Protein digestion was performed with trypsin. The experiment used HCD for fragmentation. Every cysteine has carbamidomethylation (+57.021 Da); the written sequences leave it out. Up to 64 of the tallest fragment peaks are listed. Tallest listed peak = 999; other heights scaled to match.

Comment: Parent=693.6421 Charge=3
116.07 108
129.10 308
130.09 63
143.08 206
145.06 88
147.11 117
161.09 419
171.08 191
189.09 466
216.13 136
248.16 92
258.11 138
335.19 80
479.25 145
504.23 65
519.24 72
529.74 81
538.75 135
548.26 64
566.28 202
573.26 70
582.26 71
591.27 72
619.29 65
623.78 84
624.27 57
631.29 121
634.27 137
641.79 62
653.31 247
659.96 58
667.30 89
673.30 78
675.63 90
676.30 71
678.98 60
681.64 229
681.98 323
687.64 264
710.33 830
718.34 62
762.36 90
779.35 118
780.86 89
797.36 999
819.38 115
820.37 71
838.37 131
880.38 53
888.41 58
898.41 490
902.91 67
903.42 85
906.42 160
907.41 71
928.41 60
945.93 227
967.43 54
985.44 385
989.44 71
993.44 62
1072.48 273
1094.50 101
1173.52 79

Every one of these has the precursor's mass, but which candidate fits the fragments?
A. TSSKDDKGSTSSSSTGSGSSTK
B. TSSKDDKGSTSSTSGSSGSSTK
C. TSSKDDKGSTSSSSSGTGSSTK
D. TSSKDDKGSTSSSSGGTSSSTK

The answer is B, TSSKDDKGSTSSTSGSSGSSTK. The matched b and y ions number 22 for A, 26 for B, 21 for C and 20 for D.

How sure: fairly confident, 90%
Fragment matches: 116.07: y2-NH3++, 129.10: y1-H2O, 130.09: y1-NH3, 145.06: internal GS, 147.11: y1, 161.09: a2, 171.08: b2-H2O, 189.09: b2, 216.13: internal SK, 248.16: y2, 258.11: b3-H2O, 335.19: y3, 479.25: y5, 504.23: b10++, 519.24: b5, 538.75: b11-H2O++, 566.28: y6, 582.26: b12-H2O++, 591.27: b12++, 634.27: b6, 641.79: b13++, 653.31: y7, 659.96: y21+++, 676.30: b14-H2O++, 687.64: parent-H2O+++, 710.33: y8, 762.36: b7, 779.35: y9-H2O, 780.86: y17++, 797.36: y9, 819.38: b8, 838.37: y18++, 888.41: b9-H2O, 898.41: y10, 906.42: b9, 945.93: y20++, 967.43: y11-H2O, 985.44: y11, 989.44: y21++, 1072.48: y12, 1094.50: b11, 1173.52: y13